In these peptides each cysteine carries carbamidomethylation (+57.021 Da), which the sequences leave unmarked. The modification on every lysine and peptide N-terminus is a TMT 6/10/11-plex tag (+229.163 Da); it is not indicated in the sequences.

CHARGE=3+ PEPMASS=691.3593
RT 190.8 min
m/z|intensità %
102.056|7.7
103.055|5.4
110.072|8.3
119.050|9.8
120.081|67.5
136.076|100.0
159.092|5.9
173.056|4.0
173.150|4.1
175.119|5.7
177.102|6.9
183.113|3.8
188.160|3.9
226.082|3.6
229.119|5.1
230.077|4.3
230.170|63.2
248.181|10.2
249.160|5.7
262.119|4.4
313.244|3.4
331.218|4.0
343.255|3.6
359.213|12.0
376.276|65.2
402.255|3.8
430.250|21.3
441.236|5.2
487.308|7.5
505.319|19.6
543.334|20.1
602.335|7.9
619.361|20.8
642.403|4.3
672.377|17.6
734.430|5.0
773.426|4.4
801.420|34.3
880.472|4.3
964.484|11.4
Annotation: 376.28 is y1 | 505.32 is y2 | 619.36 is y3 | 880.47 is y6 | 359.21 is b1 | 430.25 is b2 | 543.33 is b3 | 672.38 is b4 | 801.42 is b5 | 964.48 is b6 | 487.31 is y2-18 | 602.34 is y3-17 | 331.22 is a1 | 402.26 is a2 | 773.43 is a5 | 173.06 is DG internal | 229.12 is LD internal | 230.08 is DGG internal | 262.12 is FN internal | 102.06 is imm(E) | 120.08 is imm(F) | 136.08 is imm(Y) | 230.17 is cleaved tag
Suggested sequence: EALEEYLDGGFNEK 99%
Mods: only the fixed ones
Chemical formula: C87[13C]8H144N18[15N]2O31
Theoretical neutral mass: 2071.0515 Da
Neutral mass: 2071.056 Da

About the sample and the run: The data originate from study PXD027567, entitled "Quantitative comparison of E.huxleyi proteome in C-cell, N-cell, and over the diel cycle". The sample is from Emiliania huxleyi. Proteolysis: trypsin. Instrument: Q Exactive HF, HCD.